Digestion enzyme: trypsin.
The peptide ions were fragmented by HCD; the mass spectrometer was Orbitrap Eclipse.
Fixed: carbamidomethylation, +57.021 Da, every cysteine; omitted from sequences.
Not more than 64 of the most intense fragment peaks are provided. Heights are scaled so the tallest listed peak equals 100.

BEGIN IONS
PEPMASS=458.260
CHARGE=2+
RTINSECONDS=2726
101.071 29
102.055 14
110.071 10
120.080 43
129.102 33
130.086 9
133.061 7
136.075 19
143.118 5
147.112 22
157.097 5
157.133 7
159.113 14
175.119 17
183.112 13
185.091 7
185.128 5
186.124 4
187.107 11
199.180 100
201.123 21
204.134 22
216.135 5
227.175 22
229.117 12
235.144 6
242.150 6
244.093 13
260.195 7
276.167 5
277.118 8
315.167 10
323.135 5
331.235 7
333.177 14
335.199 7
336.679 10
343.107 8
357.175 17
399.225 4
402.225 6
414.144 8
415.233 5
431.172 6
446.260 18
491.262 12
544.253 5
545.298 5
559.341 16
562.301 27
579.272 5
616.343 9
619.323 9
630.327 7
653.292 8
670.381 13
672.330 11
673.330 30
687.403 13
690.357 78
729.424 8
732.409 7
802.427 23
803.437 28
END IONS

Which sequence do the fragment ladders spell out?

For the precursor at m/z 458.260 in charge state 2+, the neutral mass is 914.505 Da.

y series, C-terminal residue first, counted from water plus a proton (19.018):
y1 147.112: +128.094 = K
y2 204.134: +57.022 = G
y3 333.177: +129.043 = E
y4 446.260: +113.083 = L/I
y5 559.341: +113.081 = L/I
y6 687.403: +128.062 = Q
y7 802.427: +115.024 = D
Remaining mass between the last y ion and MH+: 113.09 = L/I

The b series goes from the N-terminus, and its starting value is a proton (1.007):
b2 229.117: +228.110 = tentatively D + L/I, or E + V, or M + P, order unknown
b3 357.175: +128.058 = Q

The assignment is LDQIIEGK, and calculation gives its mass as 914.507 Da. Note that the steps do not separate L from I.

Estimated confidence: near certain, 99%
Interpreted peaks:
y1	147.112
y2	204.134
y3	333.177
y4	446.260
y5	559.341
y6	687.403
y7	802.427
b2	229.117
b3	357.175
y1-18	129.102
y1-17	130.086
y2-18	186.124
y2-17	187.107
y3-18	315.167
y6-17	670.381
y6-18(2+)	335.199
a2	201.123
Q immonium	101.071
E immonium	102.055
Probably co-isolated: LIQACALK, 2+, precursor 458.77. Ions: b2 227.175, y2 260.195, y3 331.235, y4 491.262, y5 562.301, y6 690.357, y7 803.437